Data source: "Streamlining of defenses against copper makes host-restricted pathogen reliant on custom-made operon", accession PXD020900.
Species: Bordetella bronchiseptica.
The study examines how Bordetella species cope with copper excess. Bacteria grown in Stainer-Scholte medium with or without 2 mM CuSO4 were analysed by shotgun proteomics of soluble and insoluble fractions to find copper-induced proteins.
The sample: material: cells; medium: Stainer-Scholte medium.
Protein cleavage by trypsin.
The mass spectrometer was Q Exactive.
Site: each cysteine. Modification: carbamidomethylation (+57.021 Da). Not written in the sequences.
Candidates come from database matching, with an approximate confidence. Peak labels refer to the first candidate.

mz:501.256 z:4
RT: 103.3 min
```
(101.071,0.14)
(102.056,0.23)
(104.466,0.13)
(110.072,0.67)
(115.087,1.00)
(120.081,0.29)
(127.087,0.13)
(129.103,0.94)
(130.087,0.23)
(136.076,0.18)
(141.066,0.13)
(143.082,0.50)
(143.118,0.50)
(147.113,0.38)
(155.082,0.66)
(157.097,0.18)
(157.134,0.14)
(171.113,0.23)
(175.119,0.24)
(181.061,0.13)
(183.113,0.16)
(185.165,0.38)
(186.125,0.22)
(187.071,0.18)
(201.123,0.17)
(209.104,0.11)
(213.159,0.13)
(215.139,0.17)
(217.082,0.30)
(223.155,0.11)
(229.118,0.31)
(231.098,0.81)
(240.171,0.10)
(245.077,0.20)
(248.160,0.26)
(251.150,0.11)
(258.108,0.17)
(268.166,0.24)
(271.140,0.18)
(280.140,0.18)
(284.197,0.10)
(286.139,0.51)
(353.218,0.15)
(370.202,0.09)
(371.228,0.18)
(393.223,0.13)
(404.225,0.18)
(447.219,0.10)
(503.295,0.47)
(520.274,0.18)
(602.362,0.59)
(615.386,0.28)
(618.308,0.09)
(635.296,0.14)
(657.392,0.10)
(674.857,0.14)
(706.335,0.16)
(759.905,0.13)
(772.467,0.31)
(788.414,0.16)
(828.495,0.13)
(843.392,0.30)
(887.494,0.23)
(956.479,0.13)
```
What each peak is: 147.11 -> y1, 248.16 -> y2, 520.27 -> y5, 635.30 -> y6, 706.34 -> y7, 843.39 -> y8, 956.48 -> y9, 618.31 -> y12 2+, 674.86 -> y13 2+, 759.91 -> y15 2+, 143.08 -> b2, 258.11 -> b3, 129.10 -> y1-H2O, 130.09 -> y1-NH3, 115.09 -> a2, 268.17 -> internal PGI, 280.14 -> internal AAH, 284.20 -> internal GIL, 393.22 -> internal LAAH, 101.07 -> imm. Q, 102.06 -> imm. E, 110.07 -> imm. H
Proposed peptide: AADEPGILAAHLHADGSQTK
Match confidence: 99%
Mods: none
Explained intensity: 39%
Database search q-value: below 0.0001
Organism: Bordetella bronchiseptica
Measured neutral mass: 2000.995 Da
Order not fixed by the main ion series: E4-P5, G6-I7, A9-H11, G16-Q18